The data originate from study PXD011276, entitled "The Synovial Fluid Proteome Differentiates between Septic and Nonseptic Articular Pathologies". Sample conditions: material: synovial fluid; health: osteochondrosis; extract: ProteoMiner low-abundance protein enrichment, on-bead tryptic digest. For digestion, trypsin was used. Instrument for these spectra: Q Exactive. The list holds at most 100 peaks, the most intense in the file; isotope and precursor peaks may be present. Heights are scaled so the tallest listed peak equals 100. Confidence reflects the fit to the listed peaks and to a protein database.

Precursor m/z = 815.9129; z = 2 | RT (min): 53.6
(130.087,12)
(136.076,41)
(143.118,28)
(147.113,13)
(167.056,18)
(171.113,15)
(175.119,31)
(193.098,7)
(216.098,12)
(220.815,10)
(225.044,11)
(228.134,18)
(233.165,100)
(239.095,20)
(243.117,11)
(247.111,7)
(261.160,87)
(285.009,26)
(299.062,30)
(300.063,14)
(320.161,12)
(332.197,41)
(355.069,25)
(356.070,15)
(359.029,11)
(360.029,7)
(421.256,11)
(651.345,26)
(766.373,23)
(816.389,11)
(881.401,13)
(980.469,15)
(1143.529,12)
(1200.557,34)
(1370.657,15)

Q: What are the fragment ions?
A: imm(Y) = 136.08, internal AV-CO = 143.12, internal AV = 171.11, y1 = 175.12, internal AVG = 228.13, a2 = 233.17, b2 = 261.16, internal VGY = 320.16, b3 = 332.20, y3 = 421.26, b6 = 651.35, y6 = 766.37, y7 = 881.40, b9 = 980.47, y9 = 1143.53, y10 = 1200.56, y12 = 1370.66

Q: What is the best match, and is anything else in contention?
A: FIAVGYVDDTQ(+0.98)FVR (prob. 0.98)